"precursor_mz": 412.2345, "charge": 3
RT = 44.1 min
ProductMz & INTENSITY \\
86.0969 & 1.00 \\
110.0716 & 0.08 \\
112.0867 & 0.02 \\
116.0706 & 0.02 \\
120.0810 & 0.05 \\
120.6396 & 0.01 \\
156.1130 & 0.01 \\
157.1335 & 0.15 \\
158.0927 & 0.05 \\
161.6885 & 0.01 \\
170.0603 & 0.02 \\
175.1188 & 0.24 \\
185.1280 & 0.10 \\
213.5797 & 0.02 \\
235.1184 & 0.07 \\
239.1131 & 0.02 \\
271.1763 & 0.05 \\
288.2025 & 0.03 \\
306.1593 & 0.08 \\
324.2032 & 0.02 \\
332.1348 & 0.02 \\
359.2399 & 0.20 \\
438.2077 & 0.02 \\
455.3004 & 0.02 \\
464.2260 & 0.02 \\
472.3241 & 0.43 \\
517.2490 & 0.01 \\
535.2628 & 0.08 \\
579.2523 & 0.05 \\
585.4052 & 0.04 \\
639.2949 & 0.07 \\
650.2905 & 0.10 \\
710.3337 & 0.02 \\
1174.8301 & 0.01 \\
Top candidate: DPHTQAILALR
Confidence: 0.99
Modifications: none; Formula: C54H91N17O16; Monoisotopic mass: 1233.6830 Da; Precursor error: -1.1 ppm; Intensity explained: 89%; Bonds covered: 6 of 10; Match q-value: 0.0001; Measured neutral mass: 1233.682 Da; Residues whose order the peaks leave open: D1-Q5
Ions assigned: 86.0969 [immonium L/I], 110.0716 [immonium H], 112.0867 [immonium R-NH3], 157.1335 [AI-CO internal], 158.0927 [y1-NH3], 175.1188 [y1], 185.1280 [AI internal], 235.1184 [PH internal], 239.1131 [HT internal], 271.1763 [y2-NH3], 288.2025 [y2], 332.1348 [b3-H2O], 359.2399 [y3], 438.2077 [HTQA internal], 455.3004 [y4-NH3], 464.2260 [PHTQ internal], 472.3241 [y4], 535.2628 [PHTQA internal], 579.2523 [b5], 585.4052 [y5], 650.2905 [b6]

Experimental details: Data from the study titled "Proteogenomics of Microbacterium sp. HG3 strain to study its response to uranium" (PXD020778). The sample comes from Microbacterium sp. Proteins were separated by SDS-PAGE, gel bands were excised and digested with trypsin, and peptides were analysed by nanoLC-MS/MS with a 180-min gradient on a Q Exactive HF. The sample: strain: HG3. Peptides were produced with trypsin as the protease. The experiment used Q Exactive HF as its mass spectrometer.